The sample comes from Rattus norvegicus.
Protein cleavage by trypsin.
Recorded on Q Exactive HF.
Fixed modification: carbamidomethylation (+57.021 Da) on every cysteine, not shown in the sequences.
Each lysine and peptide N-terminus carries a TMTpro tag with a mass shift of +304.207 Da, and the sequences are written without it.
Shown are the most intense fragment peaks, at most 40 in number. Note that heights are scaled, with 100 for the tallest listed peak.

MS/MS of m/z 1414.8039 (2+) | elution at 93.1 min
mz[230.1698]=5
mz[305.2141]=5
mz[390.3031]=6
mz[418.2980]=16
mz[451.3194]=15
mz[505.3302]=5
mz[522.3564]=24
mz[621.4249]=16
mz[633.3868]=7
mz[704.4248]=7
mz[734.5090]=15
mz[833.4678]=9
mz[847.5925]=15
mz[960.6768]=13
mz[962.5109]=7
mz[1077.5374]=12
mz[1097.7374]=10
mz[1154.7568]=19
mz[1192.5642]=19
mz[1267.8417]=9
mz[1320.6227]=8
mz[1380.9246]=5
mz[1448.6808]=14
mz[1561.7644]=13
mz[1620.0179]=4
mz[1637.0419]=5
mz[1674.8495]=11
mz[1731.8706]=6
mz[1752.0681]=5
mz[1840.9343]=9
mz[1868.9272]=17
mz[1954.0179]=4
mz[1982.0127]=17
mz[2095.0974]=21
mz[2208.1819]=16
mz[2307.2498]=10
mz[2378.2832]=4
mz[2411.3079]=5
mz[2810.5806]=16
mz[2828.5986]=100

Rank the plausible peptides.
* ISQAEEDDQQLLGHLLLVAK (confident)

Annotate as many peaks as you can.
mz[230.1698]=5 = ?
mz[305.2141]=5 = tag ion
mz[390.3031]=6 = a1
mz[418.2980]=16 = b1
mz[451.3194]=15 = y1
mz[505.3302]=5 = b2
mz[522.3564]=24 = y2
mz[621.4249]=16 = y3
mz[633.3868]=7 = b3
mz[704.4248]=7 = b4
mz[734.5090]=15 = y4
mz[833.4678]=9 = b5
mz[847.5925]=15 = y5
mz[960.6768]=13 = y6
mz[962.5109]=7 = b6
mz[1077.5374]=12 = b7
mz[1097.7374]=10 = y7
mz[1154.7568]=19 = y8
mz[1192.5642]=19 = b8
mz[1267.8417]=9 = y9
mz[1320.6227]=8 = b9
mz[1380.9246]=5 = y10
mz[1448.6808]=14 = b10
mz[1561.7644]=13 = b11
mz[1620.0179]=4 = y12-NH3
mz[1637.0419]=5 = y12
mz[1674.8495]=11 = b12
mz[1731.8706]=6 = b13
mz[1752.0681]=5 = y13
mz[1840.9343]=9 = a14
mz[1868.9272]=17 = b14
mz[1954.0179]=4 = a15
mz[1982.0127]=17 = b15
mz[2095.0974]=21 = b16
mz[2208.1819]=16 = b17
mz[2307.2498]=10 = b18
mz[2378.2832]=4 = b19
mz[2411.3079]=5 = y19
mz[2810.5806]=16 = ?
mz[2828.5986]=100 = precursor

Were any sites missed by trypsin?
None were missed.

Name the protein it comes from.
Histidine triad nucleotide binding protein 2 (Hint2, D4AB01), residues 126 to 145.